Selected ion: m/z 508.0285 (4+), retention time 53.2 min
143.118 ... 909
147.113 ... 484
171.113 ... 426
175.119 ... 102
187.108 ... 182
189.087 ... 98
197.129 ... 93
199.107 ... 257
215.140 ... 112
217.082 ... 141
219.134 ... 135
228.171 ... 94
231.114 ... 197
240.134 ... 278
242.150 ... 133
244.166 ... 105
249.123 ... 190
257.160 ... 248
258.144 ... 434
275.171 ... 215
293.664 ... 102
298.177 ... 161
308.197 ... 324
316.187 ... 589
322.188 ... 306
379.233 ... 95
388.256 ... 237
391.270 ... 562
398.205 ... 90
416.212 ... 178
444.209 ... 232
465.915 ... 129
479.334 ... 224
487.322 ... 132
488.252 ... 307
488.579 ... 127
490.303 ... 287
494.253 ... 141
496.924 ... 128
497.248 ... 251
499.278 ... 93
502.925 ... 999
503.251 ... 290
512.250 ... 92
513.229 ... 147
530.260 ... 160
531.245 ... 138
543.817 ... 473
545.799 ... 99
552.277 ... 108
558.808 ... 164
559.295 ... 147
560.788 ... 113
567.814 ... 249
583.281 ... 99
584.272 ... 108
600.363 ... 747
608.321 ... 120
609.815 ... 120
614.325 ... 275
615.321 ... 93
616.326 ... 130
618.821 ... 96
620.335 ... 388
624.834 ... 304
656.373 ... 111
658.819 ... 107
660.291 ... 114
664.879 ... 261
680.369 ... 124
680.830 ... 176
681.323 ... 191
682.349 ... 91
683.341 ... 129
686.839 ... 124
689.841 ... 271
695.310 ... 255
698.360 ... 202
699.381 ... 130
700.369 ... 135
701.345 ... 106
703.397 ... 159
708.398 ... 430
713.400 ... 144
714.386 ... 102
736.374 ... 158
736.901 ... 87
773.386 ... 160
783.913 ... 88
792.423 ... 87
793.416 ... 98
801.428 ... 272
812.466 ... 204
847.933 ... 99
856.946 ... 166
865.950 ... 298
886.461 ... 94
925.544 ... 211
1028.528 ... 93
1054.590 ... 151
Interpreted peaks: [(147.113, "y1"), (275.171, "y2"), (388.256, "y3"), (487.322, "y4"), (244.166, "y4++"), (703.397, "y6"), (543.817, "y9++"), (600.363, "y10++"), (664.879, "y11++"), (708.398, "y12++"), (801.428, "y14++"), (865.950, "y15++"), (620.335, "y16+++"), (171.113, "b2"), (701.345, "b7"), (257.160, "y2-H2O"), (258.144, "y2-NH3"), (656.373, "y11-NH3++"), (792.423, "y14-H2O++"), (856.946, "y15-H2O++"), (683.341, "b7-H2O"), (698.360, "b13-H2O++"), (143.118, "a2"), (444.209, "int KEGE")]
Proposed sequence: AVKEGESELNRISEVLQK
Probability: 99%
Calculated mass: 2028.0851 Da; From protein: Cytoskeleton-associated protein 4 (Ckap4, Q8BMK4); Protein positions: 168-185

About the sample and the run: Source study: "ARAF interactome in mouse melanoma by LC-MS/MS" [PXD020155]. In terms of species, the sample is from Mus musculus. Recorded for this sample: strain: NRAS-mutated mouse melanoma cells; material: cultured melanoma cells; medium: HAM F-12 with 10% fetal bovine serum; extract: anti-ARAF immunoprecipitation, on-bead tryptic digest. Digestion protease: trypsin. Fragmentation: HCD; instrument: Q Exactive HF-X.